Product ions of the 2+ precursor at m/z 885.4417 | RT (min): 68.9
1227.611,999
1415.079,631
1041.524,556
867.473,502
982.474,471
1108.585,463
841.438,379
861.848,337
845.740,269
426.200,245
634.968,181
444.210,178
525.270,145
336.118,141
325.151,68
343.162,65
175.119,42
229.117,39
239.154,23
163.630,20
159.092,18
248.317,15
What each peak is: y7 at 841.438; y9 at 1041.524; y10 at 1227.611; b2 at 229.117; b3 at 343.162; b4 at 444.210; b3-H2O at 325.151; b4-H2O at 426.200; b5-H2O at 525.270; imm W at 159.092
Leading candidate: [+27.9949]-SLNTVWAEHLSEEVK
How sure: outside chance
Measured neutral mass: 1768.869 Da

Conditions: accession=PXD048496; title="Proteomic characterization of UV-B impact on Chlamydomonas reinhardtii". Material from Chlamydomonas reinhardtii was analysed. Recorded for this sample: material: cells, membrane-enriched pellet; treatment: UV-B; time: 16 h; medium: High Salt Medium. The enzyme used for digestion was trypsin. Mass spectrometer: Q Exactive HF.